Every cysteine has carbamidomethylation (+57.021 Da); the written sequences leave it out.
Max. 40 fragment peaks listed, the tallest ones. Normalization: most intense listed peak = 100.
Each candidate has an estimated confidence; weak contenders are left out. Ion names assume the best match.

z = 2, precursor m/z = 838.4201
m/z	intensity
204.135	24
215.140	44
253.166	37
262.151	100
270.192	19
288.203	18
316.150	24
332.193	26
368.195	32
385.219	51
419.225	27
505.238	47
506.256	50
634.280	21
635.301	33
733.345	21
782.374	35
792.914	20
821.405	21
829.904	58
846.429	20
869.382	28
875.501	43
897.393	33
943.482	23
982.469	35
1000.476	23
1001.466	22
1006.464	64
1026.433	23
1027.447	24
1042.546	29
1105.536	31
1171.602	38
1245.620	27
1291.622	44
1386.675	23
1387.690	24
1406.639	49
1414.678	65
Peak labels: 262.151 y2 | 1414.678 b11 | 1006.464 y8 | 829.904 precursor-NH3^2 | 385.219 b3 | 1406.639 y11 | 505.238 y4 | 1291.622 y10 | 1171.602 b9 | 253.166 b2-NH3 | 368.195 b3-NH3 | 1105.536 y9 | 1042.546 b8 | 1387.690 a11 iso1 | 943.482 b7 | 1386.675 a11 | 733.345 y6 | 634.280 y5 | 846.429 y7 | 270.192 b2
Plausible peptides:
* LRDWVCLVENESR: confident, 99%
Modified residues: only the fixed ones
Precursor mass error: +6.5 ppm
Explained intensity: 58%
Backbone bonds with an ion: 9 of 12
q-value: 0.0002
Neutral mass: 1674.826 Da
Order not shown by the fragments: L1-R2, N10-E11, S12-R13

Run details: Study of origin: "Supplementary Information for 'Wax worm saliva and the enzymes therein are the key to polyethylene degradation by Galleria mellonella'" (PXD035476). The sample under study is from Galleria mellonella. The sample: material: saliva; time: larva; medium: beeswax. Proteolysis: trypsin. Mass spectrometer: Q Exactive HF.